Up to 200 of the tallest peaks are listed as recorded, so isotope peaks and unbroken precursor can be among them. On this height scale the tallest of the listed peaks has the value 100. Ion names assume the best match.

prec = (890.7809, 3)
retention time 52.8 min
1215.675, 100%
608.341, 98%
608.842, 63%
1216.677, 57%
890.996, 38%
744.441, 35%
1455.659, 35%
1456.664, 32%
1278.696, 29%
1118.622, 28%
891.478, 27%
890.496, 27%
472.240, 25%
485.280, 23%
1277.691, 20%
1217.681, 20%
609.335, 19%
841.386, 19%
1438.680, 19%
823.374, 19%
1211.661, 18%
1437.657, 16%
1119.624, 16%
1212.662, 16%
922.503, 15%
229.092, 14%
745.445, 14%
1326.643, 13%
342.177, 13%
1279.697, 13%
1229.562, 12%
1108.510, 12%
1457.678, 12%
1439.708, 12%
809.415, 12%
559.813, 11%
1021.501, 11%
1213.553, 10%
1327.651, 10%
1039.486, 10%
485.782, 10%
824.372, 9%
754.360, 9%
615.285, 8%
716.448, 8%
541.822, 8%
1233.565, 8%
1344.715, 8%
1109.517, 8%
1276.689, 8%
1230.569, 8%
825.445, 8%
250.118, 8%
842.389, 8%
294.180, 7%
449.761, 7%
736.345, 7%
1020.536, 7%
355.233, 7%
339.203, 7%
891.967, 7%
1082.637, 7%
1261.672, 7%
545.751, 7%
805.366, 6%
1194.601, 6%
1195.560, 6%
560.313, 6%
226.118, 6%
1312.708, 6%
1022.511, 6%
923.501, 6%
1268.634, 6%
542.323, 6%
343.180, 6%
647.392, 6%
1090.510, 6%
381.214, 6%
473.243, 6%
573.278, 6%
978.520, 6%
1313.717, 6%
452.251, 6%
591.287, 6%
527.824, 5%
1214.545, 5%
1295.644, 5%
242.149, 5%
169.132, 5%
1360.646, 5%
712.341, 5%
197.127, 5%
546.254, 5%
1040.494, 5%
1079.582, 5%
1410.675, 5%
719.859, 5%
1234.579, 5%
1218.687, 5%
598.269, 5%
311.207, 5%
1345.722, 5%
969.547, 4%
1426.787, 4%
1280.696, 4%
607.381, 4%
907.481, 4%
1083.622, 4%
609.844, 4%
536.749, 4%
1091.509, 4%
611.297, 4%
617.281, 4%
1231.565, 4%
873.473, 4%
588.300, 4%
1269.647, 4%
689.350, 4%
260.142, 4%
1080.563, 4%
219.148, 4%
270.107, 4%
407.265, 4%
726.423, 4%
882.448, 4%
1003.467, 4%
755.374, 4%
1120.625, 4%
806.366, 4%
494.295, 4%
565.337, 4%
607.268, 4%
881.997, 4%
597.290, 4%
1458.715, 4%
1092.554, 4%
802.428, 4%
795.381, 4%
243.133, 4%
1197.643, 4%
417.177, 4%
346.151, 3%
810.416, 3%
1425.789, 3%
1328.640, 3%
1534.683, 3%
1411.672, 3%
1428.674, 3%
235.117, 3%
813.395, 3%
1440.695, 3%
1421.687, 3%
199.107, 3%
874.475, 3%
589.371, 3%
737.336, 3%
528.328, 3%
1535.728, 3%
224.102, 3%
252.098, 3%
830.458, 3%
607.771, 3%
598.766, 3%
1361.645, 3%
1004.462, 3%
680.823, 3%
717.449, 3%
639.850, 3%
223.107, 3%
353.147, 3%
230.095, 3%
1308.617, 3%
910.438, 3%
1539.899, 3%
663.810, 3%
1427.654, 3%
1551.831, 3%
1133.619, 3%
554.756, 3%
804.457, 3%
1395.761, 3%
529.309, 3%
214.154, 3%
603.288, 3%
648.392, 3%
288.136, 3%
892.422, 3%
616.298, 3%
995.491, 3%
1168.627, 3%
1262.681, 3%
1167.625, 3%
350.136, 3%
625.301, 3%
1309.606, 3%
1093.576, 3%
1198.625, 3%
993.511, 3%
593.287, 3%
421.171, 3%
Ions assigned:
int(PV-CO): 169.13
int(PV): 197.13
a2: 199.11
int(PGA): 226.12
int(PH): 235.12
int(GAI): 242.15
int(LE): 243.13
int(C(pam)L-CO): 260.14
int(C(pam)L): 288.14
int(PPV): 294.18
int(PGAI): 339.20
b3-H2O: 346.15
int(PPVL): 407.27
y5: 472.24
y5 13C: 473.24
int(PPVLS): 494.30
y11++: 559.81
y11++ 13C: 560.31
b5-H2O: 573.28
b5: 591.29
b10-H2O++: 598.27
b10-H2O++ 13C: 598.77
b10++: 607.27
int(PPVLSI): 607.38
b10++ 13C: 607.77
y12++: 608.34
y12++ 13C: 608.84
int(PTC(pam)LE): 615.29
int(PVLSIH): 647.39
int(PVLSIH) 13C: 648.39
b11++: 663.81
int(PHLNYS): 712.34
b6-H2O: 736.35
b6: 754.36
y8: 809.42
y8 13C: 810.42
a7: 813.40
b7-H2O: 823.37
b7-H2O 13C: 824.37
b7: 841.39
b7 13C: 842.39
y9: 922.50
y9 13C: 923.50
b9: 1039.49
b9 13C: 1040.49
y11: 1118.62
y11 13C: 1119.62
y11 13C2: 1120.63
y12: 1215.68
y12 13C: 1216.68
y12 13C2: 1217.68
y12 13C3: 1218.69
b11-H2O: 1308.62
y13: 1344.72
y13 13C: 1345.72
b12-H2O: 1437.66
b12: 1455.66
b12 13C: 1456.66
b12 13C2: 1457.68
Likeliest peptide: EPHLNYSPTC(pam)LEPPVLSIHPGAID
Match confidence: uncertain
Measured neutral mass: 2669.321 Da

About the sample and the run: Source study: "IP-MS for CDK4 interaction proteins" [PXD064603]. Material from Homo sapiens was analysed. Sample conditions: strain: HEK-293T; material: cells; genotype: Flag empty vector; treatment: anti-Flag immunoprecipitation; time: 48 h after transfection; extract: Flag M2-agarose pull-down, SDS-PAGE. The digest was prepared with trypsin. Recorded with HCD fragmentation (instrument: Orbitrap Fusion Lumos).